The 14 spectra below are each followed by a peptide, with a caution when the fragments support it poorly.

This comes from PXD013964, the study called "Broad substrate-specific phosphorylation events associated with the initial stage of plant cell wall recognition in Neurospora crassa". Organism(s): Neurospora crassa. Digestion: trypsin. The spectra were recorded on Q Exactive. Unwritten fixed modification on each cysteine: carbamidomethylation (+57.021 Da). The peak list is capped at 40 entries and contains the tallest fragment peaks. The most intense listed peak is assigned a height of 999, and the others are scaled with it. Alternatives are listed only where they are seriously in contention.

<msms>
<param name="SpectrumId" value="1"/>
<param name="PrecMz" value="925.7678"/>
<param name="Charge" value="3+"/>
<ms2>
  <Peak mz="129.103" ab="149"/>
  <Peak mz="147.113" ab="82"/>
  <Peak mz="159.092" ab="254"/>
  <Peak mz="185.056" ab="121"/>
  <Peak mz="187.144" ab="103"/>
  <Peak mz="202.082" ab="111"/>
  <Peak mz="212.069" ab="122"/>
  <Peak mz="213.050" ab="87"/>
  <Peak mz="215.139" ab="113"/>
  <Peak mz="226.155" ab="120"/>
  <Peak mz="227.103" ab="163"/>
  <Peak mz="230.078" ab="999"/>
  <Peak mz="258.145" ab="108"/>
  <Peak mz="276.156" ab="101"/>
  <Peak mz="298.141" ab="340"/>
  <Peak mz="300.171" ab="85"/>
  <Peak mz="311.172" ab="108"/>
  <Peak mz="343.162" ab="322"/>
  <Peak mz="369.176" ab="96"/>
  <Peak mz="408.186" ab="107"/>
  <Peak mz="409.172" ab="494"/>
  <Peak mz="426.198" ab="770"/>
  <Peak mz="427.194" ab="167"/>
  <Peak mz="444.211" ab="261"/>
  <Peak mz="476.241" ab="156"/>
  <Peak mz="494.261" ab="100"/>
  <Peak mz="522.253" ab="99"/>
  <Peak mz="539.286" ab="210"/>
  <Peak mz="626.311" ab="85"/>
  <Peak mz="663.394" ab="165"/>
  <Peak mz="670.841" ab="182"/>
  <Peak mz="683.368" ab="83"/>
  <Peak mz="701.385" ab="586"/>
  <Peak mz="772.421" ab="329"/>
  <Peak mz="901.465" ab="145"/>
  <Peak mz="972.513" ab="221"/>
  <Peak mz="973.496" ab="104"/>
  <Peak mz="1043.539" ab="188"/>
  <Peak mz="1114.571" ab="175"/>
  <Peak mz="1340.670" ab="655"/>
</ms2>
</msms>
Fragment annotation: none
ID: none found

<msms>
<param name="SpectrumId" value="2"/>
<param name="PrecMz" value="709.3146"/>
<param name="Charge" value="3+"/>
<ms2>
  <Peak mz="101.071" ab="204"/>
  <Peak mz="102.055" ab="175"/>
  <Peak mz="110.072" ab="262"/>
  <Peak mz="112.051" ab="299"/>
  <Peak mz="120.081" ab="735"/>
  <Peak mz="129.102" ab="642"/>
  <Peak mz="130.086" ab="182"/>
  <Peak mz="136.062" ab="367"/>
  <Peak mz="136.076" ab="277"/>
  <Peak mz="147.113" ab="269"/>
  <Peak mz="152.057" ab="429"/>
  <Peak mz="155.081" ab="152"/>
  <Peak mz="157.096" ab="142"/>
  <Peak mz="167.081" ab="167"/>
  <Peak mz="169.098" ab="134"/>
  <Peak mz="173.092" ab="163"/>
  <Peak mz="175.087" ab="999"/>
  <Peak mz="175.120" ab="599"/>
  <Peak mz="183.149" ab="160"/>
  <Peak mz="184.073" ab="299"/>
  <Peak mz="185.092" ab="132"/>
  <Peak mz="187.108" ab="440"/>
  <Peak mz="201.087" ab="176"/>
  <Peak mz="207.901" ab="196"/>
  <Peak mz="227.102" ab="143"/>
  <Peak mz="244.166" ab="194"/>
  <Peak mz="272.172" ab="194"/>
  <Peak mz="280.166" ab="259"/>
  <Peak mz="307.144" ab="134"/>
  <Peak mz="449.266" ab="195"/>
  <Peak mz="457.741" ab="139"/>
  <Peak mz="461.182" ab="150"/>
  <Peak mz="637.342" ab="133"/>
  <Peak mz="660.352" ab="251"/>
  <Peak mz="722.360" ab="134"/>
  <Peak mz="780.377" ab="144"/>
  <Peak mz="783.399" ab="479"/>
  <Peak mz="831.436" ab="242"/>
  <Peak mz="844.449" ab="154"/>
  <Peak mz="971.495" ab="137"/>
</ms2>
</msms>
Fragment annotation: none
ID: no confident match

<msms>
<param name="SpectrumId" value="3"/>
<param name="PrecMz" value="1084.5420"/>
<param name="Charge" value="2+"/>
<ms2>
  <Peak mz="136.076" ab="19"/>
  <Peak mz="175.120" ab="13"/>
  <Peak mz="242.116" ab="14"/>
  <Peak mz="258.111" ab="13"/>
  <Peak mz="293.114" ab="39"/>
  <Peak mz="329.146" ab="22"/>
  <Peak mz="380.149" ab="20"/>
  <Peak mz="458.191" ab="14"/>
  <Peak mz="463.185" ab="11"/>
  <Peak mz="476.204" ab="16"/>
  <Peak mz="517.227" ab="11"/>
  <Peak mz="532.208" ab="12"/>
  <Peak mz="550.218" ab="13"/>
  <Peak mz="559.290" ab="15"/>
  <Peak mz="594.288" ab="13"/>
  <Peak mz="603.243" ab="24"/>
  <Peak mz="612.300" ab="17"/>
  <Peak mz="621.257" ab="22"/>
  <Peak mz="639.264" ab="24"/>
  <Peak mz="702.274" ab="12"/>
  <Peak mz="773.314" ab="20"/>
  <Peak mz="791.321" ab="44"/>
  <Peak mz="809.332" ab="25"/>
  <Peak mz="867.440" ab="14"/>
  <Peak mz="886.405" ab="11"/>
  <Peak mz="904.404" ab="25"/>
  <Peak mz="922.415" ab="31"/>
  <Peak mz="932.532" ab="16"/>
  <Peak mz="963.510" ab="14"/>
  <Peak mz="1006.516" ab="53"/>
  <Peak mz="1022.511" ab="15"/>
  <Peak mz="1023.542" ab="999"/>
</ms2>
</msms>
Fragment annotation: none
ID: unassigned

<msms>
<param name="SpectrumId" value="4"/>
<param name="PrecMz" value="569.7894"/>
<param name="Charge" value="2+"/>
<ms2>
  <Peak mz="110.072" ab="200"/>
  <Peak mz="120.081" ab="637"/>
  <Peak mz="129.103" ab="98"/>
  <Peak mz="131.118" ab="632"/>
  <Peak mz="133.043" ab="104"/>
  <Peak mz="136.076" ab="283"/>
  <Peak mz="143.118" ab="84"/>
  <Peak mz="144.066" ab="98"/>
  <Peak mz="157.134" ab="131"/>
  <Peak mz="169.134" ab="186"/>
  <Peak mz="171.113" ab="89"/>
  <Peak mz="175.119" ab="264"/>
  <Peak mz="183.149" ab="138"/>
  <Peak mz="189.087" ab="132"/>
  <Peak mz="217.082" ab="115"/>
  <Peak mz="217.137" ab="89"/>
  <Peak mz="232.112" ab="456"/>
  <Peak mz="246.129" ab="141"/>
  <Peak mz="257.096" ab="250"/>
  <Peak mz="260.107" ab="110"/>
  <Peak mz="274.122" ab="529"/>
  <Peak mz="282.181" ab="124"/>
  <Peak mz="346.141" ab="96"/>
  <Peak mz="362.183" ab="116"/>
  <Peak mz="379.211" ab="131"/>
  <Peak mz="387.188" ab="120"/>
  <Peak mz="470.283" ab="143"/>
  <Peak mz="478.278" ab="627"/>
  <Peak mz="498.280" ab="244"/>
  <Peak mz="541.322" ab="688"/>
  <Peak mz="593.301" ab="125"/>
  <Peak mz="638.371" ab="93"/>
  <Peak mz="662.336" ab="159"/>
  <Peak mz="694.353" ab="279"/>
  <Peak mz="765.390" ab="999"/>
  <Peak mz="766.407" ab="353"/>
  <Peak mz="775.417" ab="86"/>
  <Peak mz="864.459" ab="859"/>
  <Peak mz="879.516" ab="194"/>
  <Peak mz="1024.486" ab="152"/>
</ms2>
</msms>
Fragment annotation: y1 +R at 175.119, y3 +FG at 379.211, y4 +V at 478.278, y5 +D at 593.301, y6 +T at 694.353, y7 +A at 765.390, y8 +V at 864.459, y9 +C at 1024.486, b2 +IC at 274.122, y3-NH3 at 362.183, a2 at 246.129, internal VA-CO at 143.118, internal VA at 171.113, internal TD-CO at 189.087, internal TD at 217.082, internal CV-CO at 232.112, internal CV at 260.107, internal VATD at 387.188, immonium F at 120.081, immonium C(cam) at 133.043
ID: ICVATDVFGR at M+1 (confidence 90%)
Modifications: only the fixed ones
Intensity explained: 59%
Bond coverage: 8 of 9
Order not shown by the fragments: F8-G9

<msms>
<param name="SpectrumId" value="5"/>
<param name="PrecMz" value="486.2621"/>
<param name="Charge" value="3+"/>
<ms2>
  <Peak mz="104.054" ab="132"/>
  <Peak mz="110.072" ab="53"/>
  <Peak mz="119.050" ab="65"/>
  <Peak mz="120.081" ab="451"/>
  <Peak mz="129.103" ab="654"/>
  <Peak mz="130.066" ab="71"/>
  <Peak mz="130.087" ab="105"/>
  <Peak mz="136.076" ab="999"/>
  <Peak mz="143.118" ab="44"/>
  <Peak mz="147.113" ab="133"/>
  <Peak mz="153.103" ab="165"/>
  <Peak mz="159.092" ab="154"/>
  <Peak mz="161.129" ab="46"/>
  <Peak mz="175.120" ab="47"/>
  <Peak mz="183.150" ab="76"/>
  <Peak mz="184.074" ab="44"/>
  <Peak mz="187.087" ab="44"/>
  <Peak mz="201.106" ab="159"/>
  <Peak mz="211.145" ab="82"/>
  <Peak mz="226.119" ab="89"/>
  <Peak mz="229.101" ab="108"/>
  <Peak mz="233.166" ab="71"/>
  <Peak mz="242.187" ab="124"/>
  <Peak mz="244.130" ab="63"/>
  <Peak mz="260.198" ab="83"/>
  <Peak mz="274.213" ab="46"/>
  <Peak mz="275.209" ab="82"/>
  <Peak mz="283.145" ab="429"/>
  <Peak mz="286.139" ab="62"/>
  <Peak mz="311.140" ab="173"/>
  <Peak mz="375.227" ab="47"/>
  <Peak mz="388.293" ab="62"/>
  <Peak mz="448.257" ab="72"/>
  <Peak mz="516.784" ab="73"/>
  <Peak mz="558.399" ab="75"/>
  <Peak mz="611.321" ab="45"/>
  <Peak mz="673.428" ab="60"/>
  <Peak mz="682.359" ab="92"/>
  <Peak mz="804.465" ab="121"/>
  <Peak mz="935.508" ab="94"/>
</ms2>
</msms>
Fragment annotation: y1 +K at 147.113, y2 +K at 275.209, y3 +L at 388.293, y5 +GI at 558.399, y6 +D at 673.428, y7 +M at 804.465, y8 +M at 935.508, y9++ +P at 516.784, b2 +YF at 311.140, y1-H2O at 129.103, y1-NH3 at 130.087, a2 at 283.145, internal LP-CO at 183.150, internal PM-CO at 201.106, internal LP at 211.145, internal PM at 229.101, internal LK at 242.187, internal DGI at 286.139, immonium M at 104.054, immonium F at 120.081, immonium Y at 136.076
ID: YFLPMMDGILKK at M+1 (confidence 90%)
Modifications: none
Intensity explained: 76%
Bond coverage: 9 of 11
Order not shown by the fragments: Y1-F2, G8-I9

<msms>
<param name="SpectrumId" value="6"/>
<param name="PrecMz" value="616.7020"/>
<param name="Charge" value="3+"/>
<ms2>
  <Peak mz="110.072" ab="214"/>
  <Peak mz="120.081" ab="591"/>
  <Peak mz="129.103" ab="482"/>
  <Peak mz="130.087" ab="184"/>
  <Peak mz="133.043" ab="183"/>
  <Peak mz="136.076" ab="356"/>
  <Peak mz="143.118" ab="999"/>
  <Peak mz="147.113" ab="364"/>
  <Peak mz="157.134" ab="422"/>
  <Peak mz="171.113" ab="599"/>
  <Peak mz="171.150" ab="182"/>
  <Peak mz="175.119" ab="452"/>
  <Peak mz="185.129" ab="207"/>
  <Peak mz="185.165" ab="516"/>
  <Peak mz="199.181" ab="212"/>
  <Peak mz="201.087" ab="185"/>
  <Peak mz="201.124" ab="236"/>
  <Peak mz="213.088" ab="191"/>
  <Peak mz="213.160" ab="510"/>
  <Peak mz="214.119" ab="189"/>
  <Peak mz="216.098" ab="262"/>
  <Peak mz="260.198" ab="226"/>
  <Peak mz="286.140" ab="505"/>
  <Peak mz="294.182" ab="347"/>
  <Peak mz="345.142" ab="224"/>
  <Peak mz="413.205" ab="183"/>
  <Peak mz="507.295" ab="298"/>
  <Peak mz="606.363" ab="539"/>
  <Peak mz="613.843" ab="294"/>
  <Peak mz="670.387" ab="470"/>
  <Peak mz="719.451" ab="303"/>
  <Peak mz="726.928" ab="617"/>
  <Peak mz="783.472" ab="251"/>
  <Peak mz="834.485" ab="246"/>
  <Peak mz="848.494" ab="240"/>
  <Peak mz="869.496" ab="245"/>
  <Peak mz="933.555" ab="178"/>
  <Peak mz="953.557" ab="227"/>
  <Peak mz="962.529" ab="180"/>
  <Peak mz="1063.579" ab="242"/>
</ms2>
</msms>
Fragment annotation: none
ID: no confident match

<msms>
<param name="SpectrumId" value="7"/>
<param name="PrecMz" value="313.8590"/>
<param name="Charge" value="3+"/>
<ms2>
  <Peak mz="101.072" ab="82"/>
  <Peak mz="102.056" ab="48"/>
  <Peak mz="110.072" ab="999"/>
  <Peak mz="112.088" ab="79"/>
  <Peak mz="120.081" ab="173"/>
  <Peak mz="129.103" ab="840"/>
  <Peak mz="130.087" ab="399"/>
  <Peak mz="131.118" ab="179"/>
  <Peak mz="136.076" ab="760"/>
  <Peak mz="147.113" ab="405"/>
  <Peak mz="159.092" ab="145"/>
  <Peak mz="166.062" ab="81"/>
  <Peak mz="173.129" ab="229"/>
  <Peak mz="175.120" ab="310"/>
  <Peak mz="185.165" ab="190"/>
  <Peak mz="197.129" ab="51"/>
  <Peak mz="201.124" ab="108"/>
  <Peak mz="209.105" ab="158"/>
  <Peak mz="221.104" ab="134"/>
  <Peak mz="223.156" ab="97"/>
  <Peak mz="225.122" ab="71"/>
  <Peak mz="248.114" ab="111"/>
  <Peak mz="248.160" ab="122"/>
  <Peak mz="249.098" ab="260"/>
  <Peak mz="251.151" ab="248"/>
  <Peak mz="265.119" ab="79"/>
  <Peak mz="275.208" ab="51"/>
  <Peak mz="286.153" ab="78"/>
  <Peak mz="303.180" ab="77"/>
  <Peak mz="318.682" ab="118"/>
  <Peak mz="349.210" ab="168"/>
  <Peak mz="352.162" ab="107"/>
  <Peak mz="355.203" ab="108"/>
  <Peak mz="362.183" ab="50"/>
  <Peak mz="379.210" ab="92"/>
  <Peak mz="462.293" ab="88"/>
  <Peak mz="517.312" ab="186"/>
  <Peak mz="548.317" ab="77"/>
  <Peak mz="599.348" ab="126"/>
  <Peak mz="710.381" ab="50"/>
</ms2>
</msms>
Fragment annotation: y1 +K at 147.113, y2 +T at 248.160, y3 +T at 349.210, y4 +L at 462.293, y5 +H at 599.348, y1-H2O at 129.103, y1-NH3 at 130.087, y6-NH3 at 710.381, y6-H2O++ at 355.203, a2 at 185.165, internal LQH at 379.210, immonium Q at 101.072, immonium H at 110.072
ID: VLQHLTTK (confidence 95%)
Modifications: none
Intensity explained: 47%
Bond coverage: 5 of 7
Order not shown by the fragments: V1-Q3

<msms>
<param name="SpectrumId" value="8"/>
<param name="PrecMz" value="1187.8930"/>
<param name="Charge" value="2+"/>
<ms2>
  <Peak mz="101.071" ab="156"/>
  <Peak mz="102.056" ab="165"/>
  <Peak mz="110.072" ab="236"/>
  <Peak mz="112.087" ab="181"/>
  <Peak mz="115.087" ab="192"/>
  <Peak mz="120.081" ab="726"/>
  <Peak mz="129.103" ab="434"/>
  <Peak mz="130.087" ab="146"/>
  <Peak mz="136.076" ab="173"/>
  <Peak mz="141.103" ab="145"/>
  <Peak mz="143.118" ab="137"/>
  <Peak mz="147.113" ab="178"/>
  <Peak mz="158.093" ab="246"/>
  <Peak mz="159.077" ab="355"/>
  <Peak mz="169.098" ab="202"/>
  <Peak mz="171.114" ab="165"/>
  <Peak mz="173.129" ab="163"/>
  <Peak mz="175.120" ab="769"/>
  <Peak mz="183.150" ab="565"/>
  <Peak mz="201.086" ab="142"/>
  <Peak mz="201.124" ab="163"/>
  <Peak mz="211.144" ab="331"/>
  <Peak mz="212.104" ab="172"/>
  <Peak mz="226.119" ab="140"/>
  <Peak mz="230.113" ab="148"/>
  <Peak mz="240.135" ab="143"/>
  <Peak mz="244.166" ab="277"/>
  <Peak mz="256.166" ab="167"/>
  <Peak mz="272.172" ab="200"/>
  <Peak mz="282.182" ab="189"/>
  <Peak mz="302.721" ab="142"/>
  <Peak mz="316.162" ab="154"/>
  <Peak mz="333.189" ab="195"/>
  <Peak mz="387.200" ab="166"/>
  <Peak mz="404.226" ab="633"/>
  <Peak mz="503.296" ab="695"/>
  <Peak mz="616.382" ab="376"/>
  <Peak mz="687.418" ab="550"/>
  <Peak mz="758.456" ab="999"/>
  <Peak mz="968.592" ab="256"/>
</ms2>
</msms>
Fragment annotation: none
ID: no peptide assigned

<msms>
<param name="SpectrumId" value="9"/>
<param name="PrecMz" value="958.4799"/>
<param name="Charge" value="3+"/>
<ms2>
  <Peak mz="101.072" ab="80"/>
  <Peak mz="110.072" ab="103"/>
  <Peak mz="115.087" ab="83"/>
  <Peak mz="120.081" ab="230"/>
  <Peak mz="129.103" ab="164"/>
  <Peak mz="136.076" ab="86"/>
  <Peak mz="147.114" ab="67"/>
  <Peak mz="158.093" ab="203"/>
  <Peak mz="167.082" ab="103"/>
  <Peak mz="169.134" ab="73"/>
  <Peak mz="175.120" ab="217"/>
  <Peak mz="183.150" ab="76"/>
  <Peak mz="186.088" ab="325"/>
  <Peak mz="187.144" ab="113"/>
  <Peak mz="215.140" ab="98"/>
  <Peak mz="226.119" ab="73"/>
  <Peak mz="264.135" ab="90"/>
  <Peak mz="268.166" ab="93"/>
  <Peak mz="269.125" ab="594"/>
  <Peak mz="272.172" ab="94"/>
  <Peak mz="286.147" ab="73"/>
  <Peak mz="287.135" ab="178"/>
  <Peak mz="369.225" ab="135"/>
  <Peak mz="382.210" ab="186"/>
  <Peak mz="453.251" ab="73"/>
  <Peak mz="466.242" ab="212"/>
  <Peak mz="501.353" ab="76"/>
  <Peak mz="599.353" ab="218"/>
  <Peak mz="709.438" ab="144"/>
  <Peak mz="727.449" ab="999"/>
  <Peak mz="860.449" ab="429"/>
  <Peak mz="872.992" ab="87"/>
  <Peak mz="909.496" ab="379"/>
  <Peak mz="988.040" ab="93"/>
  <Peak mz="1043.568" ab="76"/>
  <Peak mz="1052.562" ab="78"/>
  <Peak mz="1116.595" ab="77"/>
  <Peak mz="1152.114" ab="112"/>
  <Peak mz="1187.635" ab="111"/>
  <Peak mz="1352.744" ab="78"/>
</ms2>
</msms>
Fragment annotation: none
ID: unknown

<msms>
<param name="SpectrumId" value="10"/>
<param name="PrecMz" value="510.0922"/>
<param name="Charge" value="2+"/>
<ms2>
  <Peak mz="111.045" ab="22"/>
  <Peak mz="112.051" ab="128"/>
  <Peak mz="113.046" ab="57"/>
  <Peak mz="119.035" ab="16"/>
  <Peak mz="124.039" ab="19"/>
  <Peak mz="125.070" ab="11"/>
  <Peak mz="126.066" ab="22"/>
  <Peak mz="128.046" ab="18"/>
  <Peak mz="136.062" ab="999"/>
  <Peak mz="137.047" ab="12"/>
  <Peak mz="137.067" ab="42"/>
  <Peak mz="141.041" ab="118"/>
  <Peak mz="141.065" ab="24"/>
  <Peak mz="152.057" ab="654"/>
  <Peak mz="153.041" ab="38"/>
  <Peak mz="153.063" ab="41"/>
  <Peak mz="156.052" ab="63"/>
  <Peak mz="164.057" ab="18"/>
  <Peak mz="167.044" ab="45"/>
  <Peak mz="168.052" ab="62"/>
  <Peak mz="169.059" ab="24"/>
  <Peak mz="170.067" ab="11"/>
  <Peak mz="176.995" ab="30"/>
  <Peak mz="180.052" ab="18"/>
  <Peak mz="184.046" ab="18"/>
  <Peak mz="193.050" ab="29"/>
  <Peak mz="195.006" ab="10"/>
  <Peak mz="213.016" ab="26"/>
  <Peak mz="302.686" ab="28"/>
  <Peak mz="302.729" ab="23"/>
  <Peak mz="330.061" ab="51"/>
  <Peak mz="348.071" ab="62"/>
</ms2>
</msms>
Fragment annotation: none
ID: no confident match

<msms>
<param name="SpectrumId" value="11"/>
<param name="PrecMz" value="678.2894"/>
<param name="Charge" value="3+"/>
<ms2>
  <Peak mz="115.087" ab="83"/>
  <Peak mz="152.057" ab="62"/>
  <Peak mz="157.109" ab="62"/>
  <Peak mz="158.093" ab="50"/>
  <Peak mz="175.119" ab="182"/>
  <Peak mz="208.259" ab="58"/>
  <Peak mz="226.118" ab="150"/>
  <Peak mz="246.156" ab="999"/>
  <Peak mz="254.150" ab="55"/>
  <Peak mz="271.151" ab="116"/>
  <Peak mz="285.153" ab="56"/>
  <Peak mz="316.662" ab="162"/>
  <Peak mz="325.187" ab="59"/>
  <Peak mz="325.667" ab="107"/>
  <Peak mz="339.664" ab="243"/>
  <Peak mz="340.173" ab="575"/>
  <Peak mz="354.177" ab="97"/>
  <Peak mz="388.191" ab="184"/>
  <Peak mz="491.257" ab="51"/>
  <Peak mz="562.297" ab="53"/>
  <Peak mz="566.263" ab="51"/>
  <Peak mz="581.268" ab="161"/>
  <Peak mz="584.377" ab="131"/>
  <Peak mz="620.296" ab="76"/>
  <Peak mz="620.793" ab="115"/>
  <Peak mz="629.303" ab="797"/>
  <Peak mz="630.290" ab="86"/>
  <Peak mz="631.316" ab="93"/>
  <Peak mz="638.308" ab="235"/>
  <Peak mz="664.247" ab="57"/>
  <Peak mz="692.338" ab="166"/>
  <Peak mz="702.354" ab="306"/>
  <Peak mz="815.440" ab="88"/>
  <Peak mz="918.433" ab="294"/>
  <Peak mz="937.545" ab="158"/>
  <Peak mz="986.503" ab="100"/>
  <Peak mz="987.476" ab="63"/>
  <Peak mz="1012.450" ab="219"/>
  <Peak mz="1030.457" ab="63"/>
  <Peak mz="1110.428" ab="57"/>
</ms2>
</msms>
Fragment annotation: none
ID: unidentified

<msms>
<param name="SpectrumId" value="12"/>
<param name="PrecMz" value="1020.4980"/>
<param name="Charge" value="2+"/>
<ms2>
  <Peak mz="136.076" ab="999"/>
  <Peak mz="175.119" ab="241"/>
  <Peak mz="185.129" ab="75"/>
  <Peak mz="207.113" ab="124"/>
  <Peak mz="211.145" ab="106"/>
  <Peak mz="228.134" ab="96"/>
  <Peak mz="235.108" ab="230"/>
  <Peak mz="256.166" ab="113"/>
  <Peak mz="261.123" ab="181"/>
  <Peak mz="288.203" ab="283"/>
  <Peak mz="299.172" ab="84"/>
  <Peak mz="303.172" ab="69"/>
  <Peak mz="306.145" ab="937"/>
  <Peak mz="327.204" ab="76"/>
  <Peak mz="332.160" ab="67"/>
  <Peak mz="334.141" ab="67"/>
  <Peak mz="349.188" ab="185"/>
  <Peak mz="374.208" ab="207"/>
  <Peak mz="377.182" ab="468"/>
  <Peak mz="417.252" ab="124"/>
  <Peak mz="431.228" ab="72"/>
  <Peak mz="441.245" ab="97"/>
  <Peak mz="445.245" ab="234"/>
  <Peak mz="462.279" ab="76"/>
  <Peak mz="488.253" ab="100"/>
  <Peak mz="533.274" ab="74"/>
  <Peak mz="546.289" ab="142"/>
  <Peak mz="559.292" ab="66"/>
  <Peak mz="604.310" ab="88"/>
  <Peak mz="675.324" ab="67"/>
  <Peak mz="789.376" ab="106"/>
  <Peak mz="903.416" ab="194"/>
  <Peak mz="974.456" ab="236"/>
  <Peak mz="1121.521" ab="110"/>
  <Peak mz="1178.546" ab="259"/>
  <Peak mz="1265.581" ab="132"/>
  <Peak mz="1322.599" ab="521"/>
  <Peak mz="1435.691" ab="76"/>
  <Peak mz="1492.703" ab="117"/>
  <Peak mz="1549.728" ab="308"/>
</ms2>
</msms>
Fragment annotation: none
ID: no peptide assigned

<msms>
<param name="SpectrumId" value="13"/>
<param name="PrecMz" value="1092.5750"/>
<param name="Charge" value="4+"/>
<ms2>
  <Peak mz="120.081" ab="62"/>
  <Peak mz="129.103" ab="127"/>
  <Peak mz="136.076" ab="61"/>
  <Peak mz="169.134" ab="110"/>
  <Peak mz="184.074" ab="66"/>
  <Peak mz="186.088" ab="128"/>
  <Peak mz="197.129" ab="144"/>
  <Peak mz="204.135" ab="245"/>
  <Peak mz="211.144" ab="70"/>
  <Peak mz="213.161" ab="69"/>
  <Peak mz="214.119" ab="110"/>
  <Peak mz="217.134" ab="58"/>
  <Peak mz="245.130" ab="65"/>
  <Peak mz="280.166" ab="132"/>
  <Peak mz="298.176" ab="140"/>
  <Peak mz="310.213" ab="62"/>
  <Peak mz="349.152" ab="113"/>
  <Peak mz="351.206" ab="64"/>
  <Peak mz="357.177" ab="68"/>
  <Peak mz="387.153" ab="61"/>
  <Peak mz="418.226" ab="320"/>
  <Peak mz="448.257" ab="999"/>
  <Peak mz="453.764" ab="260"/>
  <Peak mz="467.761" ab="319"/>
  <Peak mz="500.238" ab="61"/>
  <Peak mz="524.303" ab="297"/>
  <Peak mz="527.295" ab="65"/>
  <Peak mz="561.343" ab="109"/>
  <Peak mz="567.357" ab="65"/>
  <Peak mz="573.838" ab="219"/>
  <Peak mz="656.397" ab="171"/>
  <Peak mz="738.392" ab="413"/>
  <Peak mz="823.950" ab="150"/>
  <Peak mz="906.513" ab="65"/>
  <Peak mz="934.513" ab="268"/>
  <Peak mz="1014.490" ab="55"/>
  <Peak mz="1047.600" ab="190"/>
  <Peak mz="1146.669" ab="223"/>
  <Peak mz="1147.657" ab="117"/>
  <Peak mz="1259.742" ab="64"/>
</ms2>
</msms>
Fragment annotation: none
ID: no peptide assigned

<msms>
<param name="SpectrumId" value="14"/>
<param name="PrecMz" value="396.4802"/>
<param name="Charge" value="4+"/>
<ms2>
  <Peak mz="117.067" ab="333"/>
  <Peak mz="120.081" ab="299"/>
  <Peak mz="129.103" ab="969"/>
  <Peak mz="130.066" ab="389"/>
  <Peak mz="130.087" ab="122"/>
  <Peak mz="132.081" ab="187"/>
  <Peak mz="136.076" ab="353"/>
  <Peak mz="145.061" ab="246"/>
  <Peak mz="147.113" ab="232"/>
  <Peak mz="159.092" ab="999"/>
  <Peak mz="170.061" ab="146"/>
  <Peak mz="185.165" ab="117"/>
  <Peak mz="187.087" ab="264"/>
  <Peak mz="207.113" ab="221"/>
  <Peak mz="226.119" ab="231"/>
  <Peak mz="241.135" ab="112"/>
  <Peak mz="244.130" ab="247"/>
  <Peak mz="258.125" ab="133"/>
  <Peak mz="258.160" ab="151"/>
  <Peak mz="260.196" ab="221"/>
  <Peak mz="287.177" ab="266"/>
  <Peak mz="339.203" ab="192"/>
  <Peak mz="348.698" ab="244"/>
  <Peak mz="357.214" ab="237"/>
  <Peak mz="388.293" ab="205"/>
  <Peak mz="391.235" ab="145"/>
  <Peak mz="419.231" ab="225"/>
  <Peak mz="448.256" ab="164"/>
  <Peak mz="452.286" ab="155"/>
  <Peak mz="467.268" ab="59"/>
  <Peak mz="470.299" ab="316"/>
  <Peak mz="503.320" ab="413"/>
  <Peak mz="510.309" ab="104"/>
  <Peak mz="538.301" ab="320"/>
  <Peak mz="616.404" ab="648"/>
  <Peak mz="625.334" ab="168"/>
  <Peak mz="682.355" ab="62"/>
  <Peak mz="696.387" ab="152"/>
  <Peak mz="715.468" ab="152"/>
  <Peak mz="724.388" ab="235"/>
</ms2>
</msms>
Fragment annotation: none
ID: unassigned